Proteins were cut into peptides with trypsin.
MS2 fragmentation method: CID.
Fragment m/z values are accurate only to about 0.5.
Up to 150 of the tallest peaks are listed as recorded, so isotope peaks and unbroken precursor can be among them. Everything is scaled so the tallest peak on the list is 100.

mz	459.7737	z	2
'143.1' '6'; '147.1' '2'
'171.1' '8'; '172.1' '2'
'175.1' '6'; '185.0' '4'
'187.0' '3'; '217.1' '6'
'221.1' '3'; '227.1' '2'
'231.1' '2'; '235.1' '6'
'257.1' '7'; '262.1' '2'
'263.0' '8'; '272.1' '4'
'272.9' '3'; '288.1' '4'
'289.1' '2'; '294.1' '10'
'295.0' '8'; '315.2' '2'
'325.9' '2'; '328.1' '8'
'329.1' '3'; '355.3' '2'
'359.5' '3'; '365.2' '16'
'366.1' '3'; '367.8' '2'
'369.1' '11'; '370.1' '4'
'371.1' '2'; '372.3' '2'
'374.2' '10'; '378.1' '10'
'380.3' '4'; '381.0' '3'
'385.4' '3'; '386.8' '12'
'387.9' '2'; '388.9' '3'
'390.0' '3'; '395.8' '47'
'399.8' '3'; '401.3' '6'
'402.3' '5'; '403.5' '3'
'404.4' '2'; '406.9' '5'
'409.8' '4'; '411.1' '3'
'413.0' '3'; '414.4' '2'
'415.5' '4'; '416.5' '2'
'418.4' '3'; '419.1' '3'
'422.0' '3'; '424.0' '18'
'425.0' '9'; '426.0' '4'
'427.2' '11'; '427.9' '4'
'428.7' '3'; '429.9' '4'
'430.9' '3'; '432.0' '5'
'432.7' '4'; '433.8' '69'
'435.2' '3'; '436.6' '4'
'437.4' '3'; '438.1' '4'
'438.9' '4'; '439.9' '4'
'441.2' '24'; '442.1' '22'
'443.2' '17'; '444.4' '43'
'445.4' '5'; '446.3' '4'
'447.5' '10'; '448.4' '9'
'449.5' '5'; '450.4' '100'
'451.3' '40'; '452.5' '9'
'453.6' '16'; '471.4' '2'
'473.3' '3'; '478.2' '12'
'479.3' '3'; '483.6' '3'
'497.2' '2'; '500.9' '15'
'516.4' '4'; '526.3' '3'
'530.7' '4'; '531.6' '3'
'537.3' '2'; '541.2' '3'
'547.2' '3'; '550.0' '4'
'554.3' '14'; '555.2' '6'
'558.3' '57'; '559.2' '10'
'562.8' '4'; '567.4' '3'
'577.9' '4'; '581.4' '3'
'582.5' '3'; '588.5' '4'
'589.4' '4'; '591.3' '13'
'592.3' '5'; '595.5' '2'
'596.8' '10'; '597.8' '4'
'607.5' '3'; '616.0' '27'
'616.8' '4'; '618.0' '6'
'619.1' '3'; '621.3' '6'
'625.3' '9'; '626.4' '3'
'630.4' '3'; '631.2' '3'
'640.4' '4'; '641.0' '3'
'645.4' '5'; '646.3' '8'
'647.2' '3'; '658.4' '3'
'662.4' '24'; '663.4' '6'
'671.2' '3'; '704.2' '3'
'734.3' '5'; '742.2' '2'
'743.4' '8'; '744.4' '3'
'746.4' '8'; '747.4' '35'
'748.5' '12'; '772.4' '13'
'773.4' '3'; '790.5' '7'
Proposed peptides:
#1 GAQALLAFK (secure, 99%)
Mods: none | Monoisotopic mass: 917.5335 Da | Observed mass: 917.533 Da | Order not shown by the fragments: G1-A2
Annotated peaks: parent-H2O++ at 450.4; y7++ at 395.8; b5 at 441.2; y6 at 662.4; y3 at 365.2; b6 at 554.3; y5 at 591.3; b8 at 772.4; y4 at 478.2; y2 at 294.1; b7 at 625.3; b4 at 328.1; b3 at 257.1; y6 isotope at 663.4; b6 isotope at 555.2; y5 isotope at 592.3; b7 isotope at 626.4; y3 isotope at 366.1; y4 isotope at 479.3; y1 at 147.1; b6-NH3 at 537.3